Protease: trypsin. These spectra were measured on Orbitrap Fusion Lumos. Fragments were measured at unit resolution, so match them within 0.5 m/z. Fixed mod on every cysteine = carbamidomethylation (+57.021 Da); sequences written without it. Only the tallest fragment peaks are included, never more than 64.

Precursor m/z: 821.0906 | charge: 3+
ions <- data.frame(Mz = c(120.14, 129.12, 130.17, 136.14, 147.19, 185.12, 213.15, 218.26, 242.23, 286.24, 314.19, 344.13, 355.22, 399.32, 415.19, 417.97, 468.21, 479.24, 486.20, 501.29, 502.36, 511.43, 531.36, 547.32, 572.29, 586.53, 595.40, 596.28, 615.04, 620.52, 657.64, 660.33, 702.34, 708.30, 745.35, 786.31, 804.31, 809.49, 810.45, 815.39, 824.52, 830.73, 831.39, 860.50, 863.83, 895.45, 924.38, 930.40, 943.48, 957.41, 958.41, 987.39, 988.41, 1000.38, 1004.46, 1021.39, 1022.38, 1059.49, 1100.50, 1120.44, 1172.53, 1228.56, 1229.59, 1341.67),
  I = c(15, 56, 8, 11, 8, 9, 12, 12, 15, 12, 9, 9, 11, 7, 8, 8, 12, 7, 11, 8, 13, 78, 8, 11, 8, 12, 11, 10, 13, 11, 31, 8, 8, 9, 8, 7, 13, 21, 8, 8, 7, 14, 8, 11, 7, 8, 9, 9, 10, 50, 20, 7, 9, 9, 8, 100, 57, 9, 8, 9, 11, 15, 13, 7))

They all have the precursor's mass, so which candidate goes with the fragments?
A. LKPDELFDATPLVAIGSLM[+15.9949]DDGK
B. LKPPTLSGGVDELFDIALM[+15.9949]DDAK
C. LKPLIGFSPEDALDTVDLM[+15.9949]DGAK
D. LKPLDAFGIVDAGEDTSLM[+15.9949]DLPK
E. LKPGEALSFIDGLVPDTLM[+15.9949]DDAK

E.

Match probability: 0.99
What each peak is:
120.14 imm F
129.12 y1-H2O+
147.19 y1+
218.26 y2+
242.23 b2+
511.43 y9++
586.53 b11++
595.40 y5+
615.04 b12++
708.30 y6+
809.49 y7+
810.45 y7+ M+1
815.39 precursor-H2O+++
824.52 y15-H2O++
924.38 y8+
943.48 b9+
1004.46 y9-NH3+
1021.39 y9+
1022.38 y9+ M+1
1120.44 y10+
1228.56 b12+
1229.59 b12+ M+1
1341.67 b13+